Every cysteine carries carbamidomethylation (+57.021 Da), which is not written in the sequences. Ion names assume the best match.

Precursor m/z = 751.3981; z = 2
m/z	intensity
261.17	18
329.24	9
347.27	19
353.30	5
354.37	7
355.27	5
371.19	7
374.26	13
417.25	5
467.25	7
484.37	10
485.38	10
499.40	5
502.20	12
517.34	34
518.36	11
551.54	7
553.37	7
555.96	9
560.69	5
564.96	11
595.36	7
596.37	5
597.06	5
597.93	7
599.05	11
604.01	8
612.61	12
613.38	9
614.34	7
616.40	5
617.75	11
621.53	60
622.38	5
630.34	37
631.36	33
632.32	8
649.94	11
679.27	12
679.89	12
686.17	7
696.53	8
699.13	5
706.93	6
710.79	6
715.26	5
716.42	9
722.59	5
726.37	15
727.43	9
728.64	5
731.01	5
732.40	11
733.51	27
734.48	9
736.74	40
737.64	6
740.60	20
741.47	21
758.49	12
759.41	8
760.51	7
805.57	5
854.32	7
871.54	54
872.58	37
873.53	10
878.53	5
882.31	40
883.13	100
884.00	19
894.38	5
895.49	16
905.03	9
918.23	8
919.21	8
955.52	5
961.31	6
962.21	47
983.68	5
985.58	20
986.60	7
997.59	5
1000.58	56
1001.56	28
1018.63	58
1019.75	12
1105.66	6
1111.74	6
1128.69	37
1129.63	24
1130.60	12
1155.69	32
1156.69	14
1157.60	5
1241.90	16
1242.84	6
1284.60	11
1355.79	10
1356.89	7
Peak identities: b2 at 261.17; y3-H2O at 329.24; y3 at 347.27; b3 at 374.26; b4-H2O at 484.37; b4-NH3 at 485.38; y4-H2O at 499.40; b4 at 502.20; y4 at 517.34; y4 M+1 at 518.36; y9^2+ at 564.96; y10^2+ at 621.53; y5 at 630.34; a6 at 716.42; b6-H2O at 726.37; y6-NH3 at 741.47; y6 at 758.49; y7 at 871.54; y8-NH3 at 983.68; b8 at 985.58; b8 M+1 at 986.60; y8 at 1000.58; y8 M+1 at 1001.56; y9-NH3 at 1111.74; y9 at 1128.69; y9 M+1 at 1129.63; b9 at 1155.69; b9 M+1 at 1156.69; y10 at 1241.90; y10 M+1 at 1242.84; b10 at 1284.60; b11 at 1355.79; b11 M+1 at 1356.89
Ranked matches:
1. MELQEIQLK[Acetyl]EAK - 45%
2. MEIQEIQLK[Acetyl]EAK - 45%
Precursor neutral mass: 1500.782 Da

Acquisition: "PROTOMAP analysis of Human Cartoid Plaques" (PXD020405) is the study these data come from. Biological source: Homo sapiens. Sample conditions: material: carotid atherosclerotic plaque tissue; clinical group: carotid atherosclerosis; method: SDS-PAGE in-gel tryptic digest, label-free LC-MS/MS; fraction: gel band 14. Protein cleavage by trypsin. Fragmented by CID. The fragment scans are low resolution (about ±0.5 m/z).